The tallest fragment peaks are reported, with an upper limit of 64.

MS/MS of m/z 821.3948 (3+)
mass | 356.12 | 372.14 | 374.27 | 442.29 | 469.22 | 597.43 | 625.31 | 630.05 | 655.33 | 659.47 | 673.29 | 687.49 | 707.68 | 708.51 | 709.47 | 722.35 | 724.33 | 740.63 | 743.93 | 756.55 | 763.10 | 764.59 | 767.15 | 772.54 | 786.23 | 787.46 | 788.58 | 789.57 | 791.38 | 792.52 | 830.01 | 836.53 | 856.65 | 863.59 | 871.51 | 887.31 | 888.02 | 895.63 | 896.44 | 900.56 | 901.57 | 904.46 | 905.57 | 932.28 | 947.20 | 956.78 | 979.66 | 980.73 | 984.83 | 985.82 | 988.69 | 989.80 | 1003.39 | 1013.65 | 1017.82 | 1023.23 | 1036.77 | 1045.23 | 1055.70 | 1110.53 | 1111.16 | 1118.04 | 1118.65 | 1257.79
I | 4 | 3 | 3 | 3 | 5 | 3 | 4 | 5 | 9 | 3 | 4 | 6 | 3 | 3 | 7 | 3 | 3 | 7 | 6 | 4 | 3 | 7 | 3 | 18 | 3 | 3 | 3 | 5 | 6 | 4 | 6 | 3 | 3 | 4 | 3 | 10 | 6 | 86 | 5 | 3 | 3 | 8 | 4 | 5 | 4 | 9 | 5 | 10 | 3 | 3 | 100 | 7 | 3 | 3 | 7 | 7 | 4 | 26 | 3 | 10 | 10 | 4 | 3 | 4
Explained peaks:
ion	m/z
y6	756.55
y7	871.51
y11 2+	687.49
y12 2+	743.93
y13 2+	772.54
y14 2+	830.01
y15 2+	895.63
y16 2+	988.69
y17 2+	1045.23
y18 2+	1110.53
b3	374.27
b5	673.29
b3-H2O	356.12
b4-H2O	469.22
b5-H2O	655.33
Candidate peptides:
  ELMLWMDGINLQM[Oxidation]DAQERPR	secure
Monoisotopic mass: 2461.1552 Da | Share of listed intensity explained: 56% | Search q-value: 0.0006 | Measured neutral mass: 2461.163 Da | Order taken from the database: E1-L2, N10-M13, A15-R20

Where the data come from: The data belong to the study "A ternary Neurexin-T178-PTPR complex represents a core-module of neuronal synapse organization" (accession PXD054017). The study's record names Mus musculus and Rattus norvegicus. Recorded for this sample: material: brain membrane fraction; treatment: control IgG affinity purification; method: Orbitrap Elite, CID top10. Protease used: trypsin. Tandem mass spectra were obtained by CID. Fragment tolerance: 0.5 m/z.